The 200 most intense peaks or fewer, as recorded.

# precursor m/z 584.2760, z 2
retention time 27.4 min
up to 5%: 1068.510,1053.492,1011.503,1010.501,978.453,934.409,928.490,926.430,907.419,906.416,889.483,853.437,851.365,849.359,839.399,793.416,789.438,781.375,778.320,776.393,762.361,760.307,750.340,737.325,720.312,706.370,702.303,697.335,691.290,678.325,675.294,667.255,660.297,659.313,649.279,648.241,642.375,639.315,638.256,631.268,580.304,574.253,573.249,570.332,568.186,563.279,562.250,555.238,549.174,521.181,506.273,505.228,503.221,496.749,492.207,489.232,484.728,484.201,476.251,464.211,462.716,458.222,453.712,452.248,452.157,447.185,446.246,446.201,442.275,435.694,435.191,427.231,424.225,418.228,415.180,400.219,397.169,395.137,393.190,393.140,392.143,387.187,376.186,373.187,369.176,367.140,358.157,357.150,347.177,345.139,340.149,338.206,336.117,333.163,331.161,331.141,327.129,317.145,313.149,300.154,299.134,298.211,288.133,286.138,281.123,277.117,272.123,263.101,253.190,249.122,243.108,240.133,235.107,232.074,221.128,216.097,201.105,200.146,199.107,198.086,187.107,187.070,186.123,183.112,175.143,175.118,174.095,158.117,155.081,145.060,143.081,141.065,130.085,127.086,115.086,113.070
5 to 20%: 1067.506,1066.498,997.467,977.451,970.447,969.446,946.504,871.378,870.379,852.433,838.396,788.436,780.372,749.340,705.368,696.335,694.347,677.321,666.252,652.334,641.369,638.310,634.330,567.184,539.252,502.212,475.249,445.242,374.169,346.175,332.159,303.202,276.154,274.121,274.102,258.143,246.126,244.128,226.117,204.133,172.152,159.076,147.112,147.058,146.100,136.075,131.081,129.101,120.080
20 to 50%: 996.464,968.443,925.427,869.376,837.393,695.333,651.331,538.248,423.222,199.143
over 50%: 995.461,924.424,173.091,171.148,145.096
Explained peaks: 147.112 (y(1)), 276.154 (y(2)), 423.222 (y(3)), 538.248 (y(4)), 651.331 (y(5)), 780.372 (y(6)), 837.393 (y(7)), 924.424 (y(8)), 462.716 (y(8)^2), 995.461 (y(9)), 1066.498 (y(10)), 173.091 (b(2)), 244.128 (b(3)), 331.161 (b(4)), 129.101 (y(1)-18), 130.085 (y(1)-17), 258.143 (y(2)-18), 762.361 (y(6)-18), 906.416 (y(8)-18), 453.712 (y(8)-18^2), 977.451 (y(9)-18), 489.232 (y(9)-18^2), 155.081 (b(2)-18), 226.117 (b(3)-18), 313.149 (b(4)-18), 145.096 (a(2)), 115.086 (AA-28 internal), 143.081 (AA internal), 145.060 (SG internal), 187.070 (GE internal), 235.107 (DF-28 internal), 249.122 (FE-28 internal), 263.101 (DF internal), 274.102 (SGE internal), 277.117 (FE internal), 300.154 (GEL internal), 340.149 (ELD-18 internal), 345.139 (ASGE internal), 358.157 (ELD internal), 376.186 (LDF internal), 387.187 (SGEL internal), 392.143 (DFE internal), 415.180 (GELD internal), 505.228 (ELDF internal), 120.080 (immonium F), 146.100 (a(2) M+1), 174.095 (b(2) M+1), 424.225 (y(3) M+1), 539.252 (y(4) M+1), 652.334 (y(5) M+1), 781.375 (y(6) M+1), 838.396 (y(7) M+1), 839.399 (y(7) M+2), 907.419 (y(8)-18 M+1), 925.427 (y(8) M+1), 926.430 (y(8) M+2), 978.453 (y(9)-18 M+1), 996.464 (y(9) M+1), 997.467 (y(9) M+2), 1067.506 (y(10) M+1), 1068.510 (y(10) M+2)
Possible identities: {"TAASGELDFEK": "firm, 99%"}
Calculated mass: 1166.5455 Da; Intensity explained: 50%; Taxon: Flavobacterium johnsoniae
Apparently also in the isolation window: SAGTFAQLM(ox)AR [z=2] - 159.076 (b(2)), 175.118 (y(1)), 216.097 (b(3)), 317.145 (b(4)), 393.190 (y(3)), 464.211 (b(5)), 506.273 (y(4)), 634.330 (y(5)), 705.368 (y(6)), 776.393 (b(8)), 852.433 (y(7)), 1010.501 (y(9))

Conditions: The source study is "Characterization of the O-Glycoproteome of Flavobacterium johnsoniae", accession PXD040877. Material from Flavobacterium johnsoniae UW101 was analysed. Recorded for this sample: strain: UW101; material: soluble fraction; extract: SDS-PAGE gel bands, trypsin digest. Protein cleavage by trypsin. The data come from Orbitrap Fusion Lumos.